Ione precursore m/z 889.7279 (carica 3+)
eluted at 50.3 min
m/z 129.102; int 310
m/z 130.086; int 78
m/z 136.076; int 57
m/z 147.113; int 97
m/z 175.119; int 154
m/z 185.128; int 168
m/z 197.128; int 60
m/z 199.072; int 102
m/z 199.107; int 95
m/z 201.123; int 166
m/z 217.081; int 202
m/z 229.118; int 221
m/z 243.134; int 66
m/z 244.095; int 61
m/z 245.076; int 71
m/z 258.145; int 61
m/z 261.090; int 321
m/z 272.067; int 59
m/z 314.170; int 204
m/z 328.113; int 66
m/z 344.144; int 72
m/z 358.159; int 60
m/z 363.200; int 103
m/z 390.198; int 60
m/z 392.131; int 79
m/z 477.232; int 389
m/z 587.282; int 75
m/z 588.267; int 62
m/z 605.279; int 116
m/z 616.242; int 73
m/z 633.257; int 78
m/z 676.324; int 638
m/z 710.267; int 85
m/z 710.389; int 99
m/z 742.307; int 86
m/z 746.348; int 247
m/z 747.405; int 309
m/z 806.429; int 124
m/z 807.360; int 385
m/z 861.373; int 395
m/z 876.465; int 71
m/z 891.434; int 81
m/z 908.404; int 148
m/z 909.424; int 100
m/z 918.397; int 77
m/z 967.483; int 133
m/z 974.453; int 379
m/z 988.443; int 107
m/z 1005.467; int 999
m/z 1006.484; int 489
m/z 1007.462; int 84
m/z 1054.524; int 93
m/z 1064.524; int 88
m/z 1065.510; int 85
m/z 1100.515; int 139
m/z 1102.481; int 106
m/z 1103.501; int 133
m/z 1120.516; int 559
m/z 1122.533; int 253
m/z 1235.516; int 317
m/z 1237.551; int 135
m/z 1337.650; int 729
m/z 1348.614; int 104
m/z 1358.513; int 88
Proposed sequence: SKEC[Carbamidomethyl]QIDIESELDDPTMAQSNEK, probability 0.99
Chemical formula: C107H175N29O46S2 | Error: -2.6 ppm | Backbone bonds with an ion: 16 of 22 | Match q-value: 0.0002 | Taxon: Apis mellifera | Observed mass: 2666.162 Da
Fragment annotation:
y1-H2O: 129.102
y1-NH3: 130.086
y1: 147.113
internal ES-H2O: 199.072
b2-NH3: 199.107
internal ID-CO: 201.123
internal ES: 217.081
internal ID: 229.118
internal IE: 243.134
y2-H2O: 258.145
internal DDP: 328.113
internal LDD: 344.144
internal DIE: 358.159
y3: 390.198
y4: 477.232
y5-H2O: 587.282
y5-NH3: 588.267
y5: 605.279
b5-NH3: 616.242
b5: 633.257
y6: 676.324
b6: 746.348
y7: 807.360
b7: 861.373
y8: 908.404
b8: 974.453
y9-NH3: 988.443
y9: 1005.467
y10-H2O: 1102.481
b9: 1103.501
y10: 1120.516
y11: 1235.516
y12: 1348.614

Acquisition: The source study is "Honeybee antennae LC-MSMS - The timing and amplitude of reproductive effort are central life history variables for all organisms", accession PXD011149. Origin (species): Apis mellifera. The protease used was trypsin. MS instrument: Q Exactive.